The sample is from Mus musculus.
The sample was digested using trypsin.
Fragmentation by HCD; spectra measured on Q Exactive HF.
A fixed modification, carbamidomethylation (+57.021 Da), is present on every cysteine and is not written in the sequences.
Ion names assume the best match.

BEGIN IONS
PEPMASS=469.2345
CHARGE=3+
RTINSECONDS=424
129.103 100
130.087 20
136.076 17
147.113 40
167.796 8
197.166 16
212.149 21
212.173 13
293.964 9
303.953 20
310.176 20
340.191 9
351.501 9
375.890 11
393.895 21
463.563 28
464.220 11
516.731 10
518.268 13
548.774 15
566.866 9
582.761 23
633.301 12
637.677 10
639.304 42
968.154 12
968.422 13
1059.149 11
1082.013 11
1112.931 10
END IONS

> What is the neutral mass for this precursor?
Mass (neutral) 1404.682 Da, computed as (m/z − 1.00728) × 3.

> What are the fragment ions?
129.103: y1-H2O; 130.087: y1-NH3; 136.076: immonium Y; 147.113: y1; 310.176: y2; 340.191: b3-NH3; 463.563: precursor-NH3+++; 516.731: y8-NH3++; 518.268: y4; 582.761: y9++; 633.301: y5; 639.304: y10++

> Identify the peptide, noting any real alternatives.
#1 KLDQCKDHAYK (0.99)

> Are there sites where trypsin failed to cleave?
Missed cleavage count: 2; located after K1 and K6.

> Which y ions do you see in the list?
y1, y2, y4, y5, y9 and y10.

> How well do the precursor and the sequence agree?
m/z (calc) = 469.2346; error = -0.2 ppm.

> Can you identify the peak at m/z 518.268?
At m/z 518.268 the ion is y4, which denotes the last 4 residues (HAYK), charge 1+.